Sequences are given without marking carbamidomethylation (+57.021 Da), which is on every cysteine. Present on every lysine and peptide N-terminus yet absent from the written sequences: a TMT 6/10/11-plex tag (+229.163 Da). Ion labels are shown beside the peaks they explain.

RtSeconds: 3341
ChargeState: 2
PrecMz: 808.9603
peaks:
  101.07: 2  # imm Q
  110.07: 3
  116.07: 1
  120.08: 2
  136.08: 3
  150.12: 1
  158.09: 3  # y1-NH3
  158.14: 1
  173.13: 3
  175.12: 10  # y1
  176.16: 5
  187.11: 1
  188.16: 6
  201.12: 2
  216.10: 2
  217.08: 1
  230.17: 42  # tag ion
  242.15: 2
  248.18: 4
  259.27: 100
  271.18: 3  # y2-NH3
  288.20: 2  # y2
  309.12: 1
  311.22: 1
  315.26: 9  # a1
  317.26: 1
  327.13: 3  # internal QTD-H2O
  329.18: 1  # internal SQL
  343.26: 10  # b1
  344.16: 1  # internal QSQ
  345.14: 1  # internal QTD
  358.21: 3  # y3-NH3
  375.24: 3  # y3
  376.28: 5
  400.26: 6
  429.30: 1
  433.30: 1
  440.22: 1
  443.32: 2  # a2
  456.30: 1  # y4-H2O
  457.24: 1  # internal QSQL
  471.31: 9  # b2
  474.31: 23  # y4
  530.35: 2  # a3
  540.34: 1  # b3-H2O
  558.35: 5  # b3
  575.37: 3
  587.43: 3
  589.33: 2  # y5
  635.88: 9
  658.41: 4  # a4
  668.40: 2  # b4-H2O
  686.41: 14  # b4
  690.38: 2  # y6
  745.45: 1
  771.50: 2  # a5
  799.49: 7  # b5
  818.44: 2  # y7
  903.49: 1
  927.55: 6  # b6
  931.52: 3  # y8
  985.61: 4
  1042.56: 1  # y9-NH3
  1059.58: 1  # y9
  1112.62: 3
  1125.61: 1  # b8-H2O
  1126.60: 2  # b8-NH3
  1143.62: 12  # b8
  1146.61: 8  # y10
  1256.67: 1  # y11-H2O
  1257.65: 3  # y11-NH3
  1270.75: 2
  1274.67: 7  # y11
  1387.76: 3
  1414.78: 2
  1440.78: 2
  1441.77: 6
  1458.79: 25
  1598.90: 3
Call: LQSQLQTDVSLR (high, 99%)
Modifications: only the fixed ones
Formula: C66[13C]4H122N19[15N]O23
Precursor error: -2.2 ppm
Explained intensity: 50%
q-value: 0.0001
Species: Bacillus subtilis
Order not fixed by the main ion series: none

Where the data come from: The origin of the sample is Bacillus subtilis PY79. Conditions of this sample: strain: PY79; material: mature spores; extract: high pH reversed-phase peptide fraction; fraction: 4. Proteolytic enzyme: trypsin. Data were collected on Orbitrap Fusion.